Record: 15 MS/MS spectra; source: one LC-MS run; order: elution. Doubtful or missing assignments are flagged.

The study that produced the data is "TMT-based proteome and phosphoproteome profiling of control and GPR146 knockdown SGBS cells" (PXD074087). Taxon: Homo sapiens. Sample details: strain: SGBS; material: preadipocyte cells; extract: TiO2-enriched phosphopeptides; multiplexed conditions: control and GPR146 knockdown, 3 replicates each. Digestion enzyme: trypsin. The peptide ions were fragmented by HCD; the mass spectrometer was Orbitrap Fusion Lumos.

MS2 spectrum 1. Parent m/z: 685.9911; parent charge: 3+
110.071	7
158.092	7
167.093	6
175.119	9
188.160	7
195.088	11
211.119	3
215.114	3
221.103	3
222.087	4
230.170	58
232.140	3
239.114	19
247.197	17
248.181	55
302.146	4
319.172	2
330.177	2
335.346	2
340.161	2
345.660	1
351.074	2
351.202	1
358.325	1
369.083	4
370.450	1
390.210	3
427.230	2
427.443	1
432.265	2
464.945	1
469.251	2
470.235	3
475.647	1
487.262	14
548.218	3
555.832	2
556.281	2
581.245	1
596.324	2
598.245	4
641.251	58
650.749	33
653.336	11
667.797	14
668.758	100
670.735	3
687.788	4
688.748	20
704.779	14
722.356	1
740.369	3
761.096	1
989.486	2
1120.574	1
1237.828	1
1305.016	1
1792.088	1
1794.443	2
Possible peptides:
1. (tmt)-T(ph)HTTALAGRSPS(ph)PASGR (low, 45%)
2. (tmt)-T(ph)HTTALAGRS(ph)PSPASGR (very low, 25%)
3. (tmt)-THT(ph)TALAGRSPS(ph)PASGR (very low, 5%)
Localization is not certain.
Peak labels under the best match: imm. H at 110.071, y(1)-NH3 at 158.092, y(1) at 175.119, y(2)-NH3 at 215.114, tag ion at 230.170, y(2) at 232.140, y(3)-NH3 at 302.146, y(3) at 319.172, y(4) at 390.210, y(5)-H2O at 469.251, y(5)-NH3 at 470.235, y(5) at 487.262, y(6)-H3PO4 at 556.281, y(8)-H3PO4 at 740.369

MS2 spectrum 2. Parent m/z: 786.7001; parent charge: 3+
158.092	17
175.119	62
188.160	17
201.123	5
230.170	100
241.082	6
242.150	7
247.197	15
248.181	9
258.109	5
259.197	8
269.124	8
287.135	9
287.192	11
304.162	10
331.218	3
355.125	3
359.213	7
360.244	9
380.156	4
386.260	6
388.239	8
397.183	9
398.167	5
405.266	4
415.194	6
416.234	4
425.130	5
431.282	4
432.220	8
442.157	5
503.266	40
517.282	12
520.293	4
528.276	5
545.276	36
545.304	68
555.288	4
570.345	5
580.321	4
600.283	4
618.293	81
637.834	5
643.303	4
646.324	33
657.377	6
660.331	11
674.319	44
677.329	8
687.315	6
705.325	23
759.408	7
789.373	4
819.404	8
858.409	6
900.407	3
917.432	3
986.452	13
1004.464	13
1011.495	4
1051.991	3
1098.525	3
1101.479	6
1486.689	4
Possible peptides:
1. (tmt)-GTDDSPK(tmt)DS(ph)QEDLQER (very high, 99%)
Modifications: a TMT 6/10/11-plex tag on the N-terminus, a TMT 6/10/11-plex tag on K7 and phosphorylation on S9
Theoretical neutral mass: 2357.0790 Da
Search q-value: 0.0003
Peak labels: y(1)-NH3 at 158.092, y(1) at 175.119, tag ion at 230.170, internal LQ at 242.150, internal QE at 258.109, a(1) at 259.197, y(2)-NH3 at 287.135, b(1) at 287.192, y(2) at 304.162, a(2) at 360.244, b(2) at 388.239, y(3)-NH3 at 415.194, y(3) at 432.220, b(3) at 503.266, y(4)-NH3 at 528.276, y(4) at 545.304, internal PK(tmt)D at 570.345, b(7)²⁺ at 580.321, b(4)-H2O at 600.283, b(4) at 618.293, b(8)²⁺ at 637.834, y(5)-NH3 at 643.303, internal DSPK(tmt) at 657.377, y(5) at 660.331, a(5) at 677.329, b(5)-H2O at 687.315, b(5) at 705.325, y(6) at 789.373, b(12)-H3PO4²⁺ at 858.409, y(7)-NH3 at 900.407, y(7) at 917.432, y(8)-H3PO4 at 986.452, y(9)-H3PO4 at 1101.479

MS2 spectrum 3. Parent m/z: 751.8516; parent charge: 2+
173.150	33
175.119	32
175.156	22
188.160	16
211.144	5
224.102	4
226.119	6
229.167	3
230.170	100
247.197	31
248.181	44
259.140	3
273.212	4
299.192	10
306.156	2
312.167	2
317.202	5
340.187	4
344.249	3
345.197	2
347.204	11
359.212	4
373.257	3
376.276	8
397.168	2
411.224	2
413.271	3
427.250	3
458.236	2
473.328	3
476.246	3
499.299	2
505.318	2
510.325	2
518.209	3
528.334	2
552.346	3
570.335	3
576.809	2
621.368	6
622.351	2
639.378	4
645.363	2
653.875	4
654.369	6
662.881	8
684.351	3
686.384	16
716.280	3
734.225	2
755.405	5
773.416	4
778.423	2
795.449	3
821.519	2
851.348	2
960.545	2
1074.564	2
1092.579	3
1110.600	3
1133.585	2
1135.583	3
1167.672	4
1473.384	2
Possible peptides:
1. (tmt)-S(ph)PRS(ph)PLEATR (very high, 99%)
Modifications: a TMT 6/10/11-plex tag on the N-terminus, phosphorylation on S1 and phosphorylation on S4
Theoretical neutral mass: 1501.6894 Da
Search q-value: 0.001
From protein: Zinc finger protein 592 (ZNF592, Q92610)
Protein positions: 331-340
Peak labels: y(1) at 175.119, tag ion at 230.170, y(2)-NH3 at 259.140, y(3) at 347.204, b(1) at 397.168, y(4)-H2O at 458.236, y(4) at 476.246, b(3)-H3PO4 at 552.346, y(6) at 686.384, y(7)-H3PO4 at 755.405

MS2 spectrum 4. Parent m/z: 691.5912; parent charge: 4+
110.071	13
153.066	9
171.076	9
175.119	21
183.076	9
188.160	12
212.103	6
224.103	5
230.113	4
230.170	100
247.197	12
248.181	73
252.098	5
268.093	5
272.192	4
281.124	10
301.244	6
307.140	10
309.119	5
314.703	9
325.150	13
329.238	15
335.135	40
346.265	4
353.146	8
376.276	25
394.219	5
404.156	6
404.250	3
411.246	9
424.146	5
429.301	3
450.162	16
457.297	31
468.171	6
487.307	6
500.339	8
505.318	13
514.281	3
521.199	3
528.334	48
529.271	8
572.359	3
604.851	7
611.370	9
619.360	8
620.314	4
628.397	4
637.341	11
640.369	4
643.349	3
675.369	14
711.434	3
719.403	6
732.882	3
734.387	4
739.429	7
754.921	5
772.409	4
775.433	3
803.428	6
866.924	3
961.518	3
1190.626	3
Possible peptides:
1. (tmt)-VQAM(ox)QIS(ph)SEK(tmt)EEDDNEK(tmt) (low, 60%)
2. (tmt)-VQAM(ox)QISS(ph)EK(tmt)EEDDNEK(tmt) (very low, 35%)
Localization is not certain.
From protein: Protein CDV3 homolog (CDV3, Q9UKY7)
Protein positions: 100-116
Peak labels under the best match: tag ion at 230.170, a(1) at 301.244, b(1) at 329.238, y(1) at 376.276, a(2) at 429.301, b(2) at 457.297, y(2)-H2O at 487.307, a(3) at 500.339, y(2) at 505.318, b(3) at 528.334, b(4)-CH4SO at 611.370, y(3) at 619.360, b(4) at 675.369, y(8)²⁺ at 732.882, y(4) at 734.387, b(5)-CH4SO at 739.429, a(5) at 775.433, b(5) at 803.428

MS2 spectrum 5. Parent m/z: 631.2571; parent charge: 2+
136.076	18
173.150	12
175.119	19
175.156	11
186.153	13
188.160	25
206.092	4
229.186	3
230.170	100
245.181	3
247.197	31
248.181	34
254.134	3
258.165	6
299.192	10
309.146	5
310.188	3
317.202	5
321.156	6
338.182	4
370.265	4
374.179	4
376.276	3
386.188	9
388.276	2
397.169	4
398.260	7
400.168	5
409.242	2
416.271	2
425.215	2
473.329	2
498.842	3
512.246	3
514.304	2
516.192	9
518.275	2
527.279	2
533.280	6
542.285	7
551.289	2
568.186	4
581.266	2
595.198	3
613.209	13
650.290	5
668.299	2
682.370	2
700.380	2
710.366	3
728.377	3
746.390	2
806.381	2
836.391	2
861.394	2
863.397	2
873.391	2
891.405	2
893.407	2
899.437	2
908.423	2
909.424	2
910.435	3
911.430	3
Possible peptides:
1. (tmt)-S(ph)VSS(ph)SSYR (low, 50%)
2. (tmt)-S(ph)VS(ph)SSSYR (very low, 20%)
3. (tmt)-SVS(ph)S(ph)SSYR (very low, 15%)
Localization is not certain.
From protein: Vimentin (VIM, P08670)
Protein positions: 5-12
Peak labels under the best match: imm. Y at 136.076, y(1) at 175.119, tag ion at 230.170, y(2)-NH3 at 321.156, y(2) at 338.182, b(1) at 397.169, b(2)-H3PO4 at 398.260, y(3) at 425.215, y(4) at 512.246, y(5)-H3PO4 at 581.266, y(6)-H3PO4 at 668.299

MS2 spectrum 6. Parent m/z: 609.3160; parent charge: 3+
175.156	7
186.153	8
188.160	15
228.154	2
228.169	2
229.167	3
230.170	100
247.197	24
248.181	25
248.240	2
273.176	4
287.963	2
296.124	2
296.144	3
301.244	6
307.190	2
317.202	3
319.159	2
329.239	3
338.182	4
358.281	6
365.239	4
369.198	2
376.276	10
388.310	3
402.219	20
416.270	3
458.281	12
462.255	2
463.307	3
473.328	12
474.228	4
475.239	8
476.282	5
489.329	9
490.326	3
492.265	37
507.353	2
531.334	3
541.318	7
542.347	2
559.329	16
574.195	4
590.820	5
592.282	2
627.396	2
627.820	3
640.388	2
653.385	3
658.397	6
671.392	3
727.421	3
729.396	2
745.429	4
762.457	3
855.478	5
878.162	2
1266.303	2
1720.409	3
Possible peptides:
1. (tmt)-VETVSQPSES(ph)PK(tmt) (high, 85%)
2. (tmt)-VETVSQPS(ph)ESPK(tmt) (very low, 10%)
Localization is not certain.
Modifications: a TMT 6/10/11-plex tag on the N-terminus, phosphorylation on S10 and a TMT 6/10/11-plex tag on K12
Theoretical neutral mass: 1824.9276 Da
From protein: Protein SCAF11 (SCAF11, Q99590)
Protein positions: 767-778
Peak labels under the best match: tag ion at 230.170, a(1) at 301.244, b(1) at 329.239, y(1) at 376.276, b(2) at 458.281, y(2) at 473.328, a(3) at 531.334, b(3)-H2O at 541.318, y(3)-H3PO4 at 542.347, b(3) at 559.329, b(4)-H2O at 640.388, b(4) at 658.397, y(4)-H3PO4 at 671.392, b(5)-H2O at 727.421, b(5) at 745.429, b(6)-H2O at 855.478

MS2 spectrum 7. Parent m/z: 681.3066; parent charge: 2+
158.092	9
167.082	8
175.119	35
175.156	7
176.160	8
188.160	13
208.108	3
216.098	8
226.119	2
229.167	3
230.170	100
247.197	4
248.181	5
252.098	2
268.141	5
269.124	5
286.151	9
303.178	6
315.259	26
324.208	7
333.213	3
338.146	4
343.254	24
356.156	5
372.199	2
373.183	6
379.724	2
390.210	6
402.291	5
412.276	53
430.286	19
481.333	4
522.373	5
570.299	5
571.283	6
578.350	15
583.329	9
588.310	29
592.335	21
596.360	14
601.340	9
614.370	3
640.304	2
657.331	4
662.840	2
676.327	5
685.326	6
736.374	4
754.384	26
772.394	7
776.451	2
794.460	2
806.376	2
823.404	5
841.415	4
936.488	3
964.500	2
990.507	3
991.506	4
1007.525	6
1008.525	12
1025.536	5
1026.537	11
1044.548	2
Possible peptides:
1. (tmt)-LS(ph)PS(ph)PTSQR (very high, 98%)
Modifications: a TMT 6/10/11-plex tag on the N-terminus, phosphorylation on S2 and phosphorylation on S4
Theoretical neutral mass: 1360.5992 Da
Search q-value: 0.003
From protein: Prelamin-A/C (LMNA, P02545)
Protein positions: 389-397
Peak labels: y(1)-NH3 at 158.092, y(1) at 175.119, tag ion at 230.170, y(2)-NH3 at 286.151, y(2) at 303.178, a(1) at 315.259, b(1) at 343.254, y(3)-H2O at 372.199, y(3)-NH3 at 373.183, y(3) at 390.210, b(2)-H3PO4 at 412.276, y(5)-H2O at 570.299, y(5)-NH3 at 571.283, y(5) at 588.310, y(6)-H3PO4 at 657.331, b(4)-H3PO4 at 676.327, y(7)-H3PO4 at 754.384

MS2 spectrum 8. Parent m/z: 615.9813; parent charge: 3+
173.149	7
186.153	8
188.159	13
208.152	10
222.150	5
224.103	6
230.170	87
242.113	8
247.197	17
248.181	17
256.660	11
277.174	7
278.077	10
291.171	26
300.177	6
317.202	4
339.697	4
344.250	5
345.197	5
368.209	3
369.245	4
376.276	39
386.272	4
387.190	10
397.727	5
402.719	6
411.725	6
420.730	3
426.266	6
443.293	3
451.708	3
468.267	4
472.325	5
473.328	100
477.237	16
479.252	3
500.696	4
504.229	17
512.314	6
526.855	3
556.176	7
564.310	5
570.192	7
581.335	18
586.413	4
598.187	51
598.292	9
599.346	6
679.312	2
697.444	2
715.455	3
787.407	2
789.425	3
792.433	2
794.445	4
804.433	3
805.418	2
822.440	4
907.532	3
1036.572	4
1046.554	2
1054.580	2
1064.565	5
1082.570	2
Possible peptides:
1. (tmt)-RGS(ph)SPGS(ph)LEIPK(tmt) (moderate, 80%)
2. (tmt)-RGSS(ph)PGS(ph)LEIPK(tmt) (very low, 20%)
Localization is not certain.
From protein: Ral GTPase-activating protein subunit alpha-1 (RALGAPA1, Q6GYQ0)
Protein positions: 858-869
Peak labels under the best match: b(2)²⁺ at 222.150, internal SPG-H2O at 224.103, tag ion at 230.170, internal SPG at 242.113, b(3)-H3PO4²⁺ at 256.660, b(4)-H3PO4²⁺ at 300.177, y(1) at 376.276, b(1) at 386.272, b(2)-NH3 at 426.266, b(2) at 443.293, y(2) at 473.328, b(7)-H2O²⁺ at 500.696, b(3)-H3PO4 at 512.314, y(3) at 586.413, b(4)-H3PO4 at 599.346, b(4)-H2O at 679.312, y(4)-H2O at 697.444, y(4) at 715.455

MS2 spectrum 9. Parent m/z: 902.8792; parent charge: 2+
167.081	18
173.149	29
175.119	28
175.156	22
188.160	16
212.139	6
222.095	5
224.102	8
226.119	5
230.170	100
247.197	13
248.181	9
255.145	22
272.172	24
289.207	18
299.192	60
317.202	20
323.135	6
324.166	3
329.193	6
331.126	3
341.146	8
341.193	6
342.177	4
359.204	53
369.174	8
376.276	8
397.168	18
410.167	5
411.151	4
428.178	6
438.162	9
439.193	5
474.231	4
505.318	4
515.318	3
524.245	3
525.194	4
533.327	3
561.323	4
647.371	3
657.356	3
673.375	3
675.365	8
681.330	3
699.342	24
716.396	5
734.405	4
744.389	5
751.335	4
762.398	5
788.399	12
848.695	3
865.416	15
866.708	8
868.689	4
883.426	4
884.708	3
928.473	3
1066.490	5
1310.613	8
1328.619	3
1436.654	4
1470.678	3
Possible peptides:
1. (tmt)-S(ph)PFNSPS(ph)PQDSPR (moderate, 75%)
2. (tmt)-SPFNS(ph)PS(ph)PQDSPR (very low, 15%)
Localization is not certain.
From protein: Nuclear factor 1 C-type (NFIC, P08651)
Protein positions: 333-345
Peak labels under the best match: y(1) at 175.119, tag ion at 230.170, y(2)-NH3 at 255.145, y(2) at 272.172, internal QDS at 331.126, internal PQD at 341.146, y(3)-H2O at 341.193, y(3)-NH3 at 342.177, y(3) at 359.204, a(1) at 369.174, b(1) at 397.168, internal PQDS at 428.178, y(4) at 474.231, b(4)-H3PO4 at 657.356, y(6)-H2O at 681.330, y(6) at 699.342, b(5)-H3PO4 at 744.389, y(8)-H3PO4 at 865.416, y(10)-H3PO4 at 1066.490, y(12)-H3PO4 at 1310.613

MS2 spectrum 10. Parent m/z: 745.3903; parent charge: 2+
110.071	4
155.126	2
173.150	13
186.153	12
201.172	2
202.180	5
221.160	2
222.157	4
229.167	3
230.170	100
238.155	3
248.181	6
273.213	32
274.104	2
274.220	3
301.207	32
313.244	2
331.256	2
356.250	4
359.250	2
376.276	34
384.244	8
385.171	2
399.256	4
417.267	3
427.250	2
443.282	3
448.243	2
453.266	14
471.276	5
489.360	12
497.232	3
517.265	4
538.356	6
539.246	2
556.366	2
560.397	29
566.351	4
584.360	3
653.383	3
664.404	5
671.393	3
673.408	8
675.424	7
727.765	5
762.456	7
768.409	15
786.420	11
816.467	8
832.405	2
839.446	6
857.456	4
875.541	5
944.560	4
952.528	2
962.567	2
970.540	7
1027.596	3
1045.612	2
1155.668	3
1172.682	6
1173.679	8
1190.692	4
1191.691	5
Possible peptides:
1. (tmt)-AM(ox)S(ph)LSDALK(tmt) (very high, 99%)
Modifications: a TMT 6/10/11-plex tag on the N-terminus, oxidation on M2, phosphorylation on S3 and a TMT 6/10/11-plex tag on K9
Theoretical neutral mass: 1488.7665 Da
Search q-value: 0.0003
From protein: Perilipin-1 (PLIN1, O60240)
Protein positions: 380-388
Peak labels: tag ion at 230.170, a(1) at 273.213, internal SDA at 274.104, b(1) at 301.207, y(1)-NH3 at 359.250, y(1) at 376.276, b(2)-CH4SO at 384.244, b(2) at 448.243, y(2) at 489.360, b(3)-H3PO4 at 517.265, y(3) at 560.397, y(4) at 675.424, y(5) at 762.456, b(6)-H3PO4 at 832.405, y(6) at 875.541, y(7)-H3PO4 at 944.560

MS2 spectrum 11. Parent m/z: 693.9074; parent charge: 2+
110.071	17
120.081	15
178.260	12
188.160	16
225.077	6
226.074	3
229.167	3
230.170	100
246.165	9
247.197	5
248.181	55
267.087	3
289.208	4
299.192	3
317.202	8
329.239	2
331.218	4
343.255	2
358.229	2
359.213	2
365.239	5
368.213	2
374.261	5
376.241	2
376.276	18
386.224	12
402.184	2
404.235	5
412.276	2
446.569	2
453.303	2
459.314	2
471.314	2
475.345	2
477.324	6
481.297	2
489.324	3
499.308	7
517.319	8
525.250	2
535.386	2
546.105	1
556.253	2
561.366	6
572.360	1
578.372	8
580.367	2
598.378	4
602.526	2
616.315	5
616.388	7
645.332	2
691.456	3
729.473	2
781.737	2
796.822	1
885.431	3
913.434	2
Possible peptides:
1. (tmt)-SSLVIT(ph)TK(tmt) (high, 95%)
Modifications: a TMT 6/10/11-plex tag on the N-terminus, phosphorylation on T6 and a TMT 6/10/11-plex tag on K8
Theoretical neutral mass: 1385.7937 Da
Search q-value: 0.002
Peak labels: tag ion at 230.170, a(1) at 289.208, b(1) at 317.202, a(2) at 376.241, y(1) at 376.276, b(2)-H2O at 386.224, b(2) at 404.235, y(2)-H2O at 459.314, y(2) at 477.324, a(3) at 489.324, b(3)-H2O at 499.308, b(3) at 517.319, b(4)-H2O at 598.378, b(4) at 616.388, b(5) at 729.473

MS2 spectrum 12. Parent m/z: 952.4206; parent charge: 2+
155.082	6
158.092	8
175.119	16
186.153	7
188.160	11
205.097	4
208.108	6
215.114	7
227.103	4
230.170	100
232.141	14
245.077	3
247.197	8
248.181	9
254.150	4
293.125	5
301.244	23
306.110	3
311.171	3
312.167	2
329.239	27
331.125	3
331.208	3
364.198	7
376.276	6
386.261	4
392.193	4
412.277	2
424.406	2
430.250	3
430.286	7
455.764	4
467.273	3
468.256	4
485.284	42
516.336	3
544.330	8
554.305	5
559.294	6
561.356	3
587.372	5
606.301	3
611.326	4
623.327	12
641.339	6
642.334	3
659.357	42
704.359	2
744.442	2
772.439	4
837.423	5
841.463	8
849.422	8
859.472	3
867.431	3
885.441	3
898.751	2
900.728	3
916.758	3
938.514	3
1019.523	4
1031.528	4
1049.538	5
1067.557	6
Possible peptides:
1. (tmt)-VTNDIS(ph)PESS(ph)PGVGR (very high, 98%)
Modifications: a TMT 6/10/11-plex tag on the N-terminus, phosphorylation on S6 and phosphorylation on S10
Theoretical neutral mass: 1902.8328 Da
From protein: Pericentriolar material 1 protein (PCM1, Q15154)
Protein positions: 60-74
Peak labels: internal PG at 155.082, y(1)-NH3 at 158.092, y(1) at 175.119, y(2)-NH3 at 215.114, internal PE at 227.103, tag ion at 230.170, y(2) at 232.141, internal PGV at 254.150, a(1) at 301.244, internal PGVG at 311.171, b(1) at 329.239, internal TND at 331.125, y(3) at 331.208, b(2)-H2O at 412.277, b(2) at 430.286, y(5)-NH3 at 468.256, y(5) at 485.284, a(3) at 516.336, b(3) at 544.330, y(6)-H3PO4 at 554.305, b(4)-NH3 at 642.334, b(4) at 659.357, a(5) at 744.442, b(5) at 772.439, b(6)-H3PO4 at 841.463, y(9)-H3PO4 at 867.431, b(7)-H3PO4 at 938.514, b(8)-H3PO4 at 1067.557

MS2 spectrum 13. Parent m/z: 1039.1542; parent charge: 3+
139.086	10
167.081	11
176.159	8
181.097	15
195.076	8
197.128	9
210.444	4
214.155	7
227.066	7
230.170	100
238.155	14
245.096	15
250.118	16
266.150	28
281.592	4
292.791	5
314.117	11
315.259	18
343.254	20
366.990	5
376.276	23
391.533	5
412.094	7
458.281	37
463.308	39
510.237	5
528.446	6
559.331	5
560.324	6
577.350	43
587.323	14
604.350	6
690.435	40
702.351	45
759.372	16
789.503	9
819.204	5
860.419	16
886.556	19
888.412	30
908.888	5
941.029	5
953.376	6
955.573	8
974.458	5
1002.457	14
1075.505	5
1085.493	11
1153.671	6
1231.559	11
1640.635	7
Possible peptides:
1. (tmt)-IDEDGENTQIEDTEPM(ox)S(ph)PVLNSK(tmt) (high, 95%)
Modifications: a TMT 6/10/11-plex tag on the N-terminus, oxidation on M16, phosphorylation on S17 and a TMT 6/10/11-plex tag on K23
Theoretical neutral mass: 3114.4358 Da
From protein: TP53-binding protein 1 (TP53BP1, Q12888)
Protein positions: 536-558
Peak labels: internal PV at 197.128, tag ion at 230.170, internal PM(ox) at 245.096, a(1) at 315.259, b(1) at 343.254, y(1) at 376.276, internal PM(ox)S(ph) at 412.094, b(2) at 458.281, y(2) at 463.308, a(3) at 559.331, y(3)-NH3 at 560.324, y(3) at 577.350, b(3) at 587.323, y(4) at 690.435, b(4) at 702.351, b(5) at 759.372, y(5) at 789.503, a(6) at 860.419, y(6) at 886.556, b(6) at 888.412, y(7)-H3PO4 at 955.573, a(7) at 974.458, b(7) at 1002.457, b(8)-H2O at 1085.493, b(9) at 1231.559

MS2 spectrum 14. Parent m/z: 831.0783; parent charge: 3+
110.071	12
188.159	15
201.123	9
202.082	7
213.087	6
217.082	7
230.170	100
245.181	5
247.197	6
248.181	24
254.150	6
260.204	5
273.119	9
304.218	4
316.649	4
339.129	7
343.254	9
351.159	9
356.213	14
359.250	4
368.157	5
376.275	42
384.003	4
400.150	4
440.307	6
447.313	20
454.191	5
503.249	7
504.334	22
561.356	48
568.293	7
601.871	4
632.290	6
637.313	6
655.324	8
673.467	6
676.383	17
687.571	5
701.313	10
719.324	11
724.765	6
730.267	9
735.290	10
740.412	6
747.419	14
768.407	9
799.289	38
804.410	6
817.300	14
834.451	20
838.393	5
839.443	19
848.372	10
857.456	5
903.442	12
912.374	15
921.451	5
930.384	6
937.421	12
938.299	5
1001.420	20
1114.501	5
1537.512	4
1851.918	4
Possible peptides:
1. (tmt)-GS(ph)M(ox)ESLALSNATGLSADGGAK(tmt) (very high, 99%)
Modifications: a TMT 6/10/11-plex tag on the N-terminus, phosphorylation on S2, oxidation on M3 and a TMT 6/10/11-plex tag on K21
Theoretical neutral mass: 2490.2079 Da
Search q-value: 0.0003
From protein: Prickle-like protein 2 (PRICKLE2, Q7Z3G6)
Protein positions: 542-562
Peak labels: internal SL at 201.123, internal SN at 202.082, internal ES at 217.082, tag ion at 230.170, internal SNA at 273.119, b(2)-H3PO4 at 356.213, y(1)-NH3 at 359.250, y(1) at 376.275, y(2) at 447.313, b(2) at 454.191, b(3)-H3PO4 at 503.249, y(3) at 504.334, y(4) at 561.356, b(4)-H3PO4 at 632.290, y(5) at 676.383, b(5)-H3PO4 at 719.324, b(4) at 730.267, y(6) at 747.419, b(5)-H2O at 799.289, b(5) at 817.300, y(7) at 834.451, b(7)-H3PO4 at 903.442, b(6)-H2O at 912.374, b(6) at 930.384, b(7)-CH4SO at 937.421, b(7) at 1001.420, b(8) at 1114.501

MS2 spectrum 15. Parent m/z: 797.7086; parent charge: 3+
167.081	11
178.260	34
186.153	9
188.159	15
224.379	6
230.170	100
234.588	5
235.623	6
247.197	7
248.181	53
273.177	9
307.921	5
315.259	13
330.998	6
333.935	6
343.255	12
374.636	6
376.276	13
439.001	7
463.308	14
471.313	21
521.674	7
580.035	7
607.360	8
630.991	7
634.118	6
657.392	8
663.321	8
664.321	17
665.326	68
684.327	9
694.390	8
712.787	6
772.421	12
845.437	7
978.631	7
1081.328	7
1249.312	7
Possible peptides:
1. (tmt)-LQWDGSSDLS(ph)PSDSGSSK(tmt) (low, 40%)
2. (tmt)-LQWDGSS(ph)DLSPSDSGSSK(tmt) (very low, 20%)
3. (tmt)-LQWDGS(ph)SDLSPSDSGSSK(tmt) (very low, 15%)
4. (tmt)-LQWDGSSDLSPS(ph)DSGSSK(tmt) (very low, 10%)
Localization is not certain.
From protein: Ataxin-7-like protein 3 (ATXN7L3, Q14CW9)
Protein positions: 272-289
Peak labels under the best match: tag ion at 230.170, a(1) at 315.259, b(1) at 343.255, y(1) at 376.276, y(2) at 463.308, b(2) at 471.313, y(4) at 607.360, b(3) at 657.392, y(5) at 694.390, b(4) at 772.421